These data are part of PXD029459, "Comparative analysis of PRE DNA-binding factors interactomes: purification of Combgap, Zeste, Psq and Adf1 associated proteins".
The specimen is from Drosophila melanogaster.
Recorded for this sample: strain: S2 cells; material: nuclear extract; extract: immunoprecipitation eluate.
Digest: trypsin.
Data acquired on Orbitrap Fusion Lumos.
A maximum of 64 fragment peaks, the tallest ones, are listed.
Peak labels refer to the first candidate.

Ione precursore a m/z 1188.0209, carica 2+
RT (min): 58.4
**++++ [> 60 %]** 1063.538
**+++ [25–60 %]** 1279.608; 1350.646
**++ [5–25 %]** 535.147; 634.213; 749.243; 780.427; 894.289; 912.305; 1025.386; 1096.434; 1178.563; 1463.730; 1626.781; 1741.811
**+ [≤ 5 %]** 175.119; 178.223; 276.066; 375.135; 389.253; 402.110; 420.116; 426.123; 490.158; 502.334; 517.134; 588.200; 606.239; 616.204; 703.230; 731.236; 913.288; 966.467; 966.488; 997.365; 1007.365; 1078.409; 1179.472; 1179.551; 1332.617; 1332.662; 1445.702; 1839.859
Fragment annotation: 175.119 (y1) | 389.253 (y3) | 502.334 (y4) | 780.427 (y6) | 966.488 (y8) | 1063.538 (y9) | 1178.563 (y10) | 1279.608 (y11) | 1350.646 (y12) | 1463.730 (y13) | 1626.781 (y14) | 1741.811 (y15) | 420.116 (b4) | 535.147 (b5) | 634.213 (b6) | 749.243 (b7) | 912.305 (b8) | 1025.386 (b9) | 1096.434 (b10) | 1332.662 (y12-H2O) | 1445.702 (y13-H2O) | 402.110 (b4-H2O) | 517.134 (b5-H2O) | 616.204 (b6-H2O) | 731.236 (b7-H2O) | 894.289 (b8-H2O) | 1007.365 (b9-H2O) | 1078.409 (b10-H2O) | 1179.472 (b11-H2O) | 276.066 (int(C(+57.02)D)) | 375.135 (int(C(+57.02)DV)) | 490.158 (int(C(+57.02)DVD))
Putative IDs: {"DGSC(+57.02)DVDYLATDPGEYDITIR": "99%"}
PTMs: carbamidomethylation on C4
Theoretical neutral mass: 2374.0271 Da
Error: +0.1 ppm
Intensity explained: 95%
Bond coverage: 14 of 20
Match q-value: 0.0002
Neutral mass: 2374.027 Da